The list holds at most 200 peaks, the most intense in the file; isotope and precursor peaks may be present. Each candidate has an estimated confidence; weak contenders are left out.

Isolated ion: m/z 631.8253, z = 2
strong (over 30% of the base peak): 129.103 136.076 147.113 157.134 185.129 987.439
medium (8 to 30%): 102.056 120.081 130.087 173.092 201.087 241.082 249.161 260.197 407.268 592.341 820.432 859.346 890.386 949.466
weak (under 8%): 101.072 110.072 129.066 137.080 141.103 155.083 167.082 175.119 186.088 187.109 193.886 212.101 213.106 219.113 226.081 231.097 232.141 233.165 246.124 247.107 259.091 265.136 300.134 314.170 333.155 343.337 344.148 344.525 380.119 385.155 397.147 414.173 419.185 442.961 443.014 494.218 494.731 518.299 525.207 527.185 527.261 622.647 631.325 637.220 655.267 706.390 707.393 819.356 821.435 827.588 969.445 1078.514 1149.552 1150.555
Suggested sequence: LAEENNGQFLK (0.99)
Mods: none
Precursor mass error: +4.6 ppm
Share of listed intensity explained: 49%
Backbone bonds with an ion: 9 of 10
Precursor neutral mass: 1261.636 Da
Stretches of unproven order: G7-Q8
Annotation:
| m/z | ion |
|---|---|
| 101.072 | imm. Q |
| 102.056 | imm. E |
| 120.081 | imm. F |
| 129.103 | y1-18 |
| 130.087 | y1-17 |
| 147.113 | y1 |
| 157.134 | a2 |
| 185.129 | b2 |
| 260.197 | y2 |
| 314.170 | b3 |
| 333.155 | internal GQF |
| 407.268 | y3 |
| 414.173 | internal NNGQ |
| 518.299 | y4-17 |
| 592.341 | y5 |
| 706.390 | y6 |
| 707.393 | y6 iso1 |
| 820.432 | y7 |
| 821.435 | y7 iso1 |
| 949.466 | y8 |
| 1078.514 | y9 |
| 1149.552 | y10 |
| 1150.555 | y10 iso1 |

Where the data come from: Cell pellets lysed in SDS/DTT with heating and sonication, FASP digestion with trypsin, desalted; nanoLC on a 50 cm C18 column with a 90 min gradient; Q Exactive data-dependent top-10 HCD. Sample details: material: cell pellet. Proteolytic enzyme: trypsin. Instrument | Q Exactive.